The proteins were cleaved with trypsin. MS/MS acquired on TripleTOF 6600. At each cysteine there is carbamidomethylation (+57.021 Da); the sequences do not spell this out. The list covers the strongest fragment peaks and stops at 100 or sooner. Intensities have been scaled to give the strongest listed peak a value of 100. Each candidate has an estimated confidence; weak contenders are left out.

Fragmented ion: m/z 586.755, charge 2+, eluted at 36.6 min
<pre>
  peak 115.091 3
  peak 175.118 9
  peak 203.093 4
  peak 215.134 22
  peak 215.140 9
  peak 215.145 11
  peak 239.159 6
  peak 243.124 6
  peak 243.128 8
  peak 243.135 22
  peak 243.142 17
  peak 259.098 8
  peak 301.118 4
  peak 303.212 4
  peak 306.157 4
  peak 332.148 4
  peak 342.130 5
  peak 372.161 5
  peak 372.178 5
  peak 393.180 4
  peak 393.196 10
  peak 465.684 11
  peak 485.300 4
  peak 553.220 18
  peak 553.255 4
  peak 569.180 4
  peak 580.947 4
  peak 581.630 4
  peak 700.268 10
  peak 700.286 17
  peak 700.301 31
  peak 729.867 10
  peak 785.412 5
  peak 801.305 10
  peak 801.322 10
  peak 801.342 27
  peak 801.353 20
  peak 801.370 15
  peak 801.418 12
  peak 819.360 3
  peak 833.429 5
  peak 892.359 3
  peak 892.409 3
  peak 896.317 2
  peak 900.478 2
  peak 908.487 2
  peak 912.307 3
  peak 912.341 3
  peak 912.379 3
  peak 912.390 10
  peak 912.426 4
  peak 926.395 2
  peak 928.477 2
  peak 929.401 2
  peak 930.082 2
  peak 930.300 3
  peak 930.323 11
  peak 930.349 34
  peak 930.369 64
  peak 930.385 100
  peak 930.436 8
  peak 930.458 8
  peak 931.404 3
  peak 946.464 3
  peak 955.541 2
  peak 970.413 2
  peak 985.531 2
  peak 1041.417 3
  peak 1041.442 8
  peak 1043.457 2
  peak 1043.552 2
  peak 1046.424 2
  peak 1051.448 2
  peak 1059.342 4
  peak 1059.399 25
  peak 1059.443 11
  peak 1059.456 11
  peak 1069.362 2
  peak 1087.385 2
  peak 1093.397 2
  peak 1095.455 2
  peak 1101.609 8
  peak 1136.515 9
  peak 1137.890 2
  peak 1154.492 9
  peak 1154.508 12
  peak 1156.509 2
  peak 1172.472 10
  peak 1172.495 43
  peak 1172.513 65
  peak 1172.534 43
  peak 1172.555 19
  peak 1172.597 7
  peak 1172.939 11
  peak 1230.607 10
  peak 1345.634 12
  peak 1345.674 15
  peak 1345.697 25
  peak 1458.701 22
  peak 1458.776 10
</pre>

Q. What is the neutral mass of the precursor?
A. 1171.495 Da [(m/z − 1.00728) × 2].

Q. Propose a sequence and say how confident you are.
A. LEETFCSMR
Estimated confidence: very strong, 99%

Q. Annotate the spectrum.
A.
175.118,y1
306.157,y2
393.196,y3
553.220,y4
700.286,y5
801.342,y6
930.385,y7
1059.443,y8
243.135,b2
372.178,b3
342.130,y5-NH3++
912.379,y7-H2O
1041.417,y8-H2O
215.140,a2
1172.513,p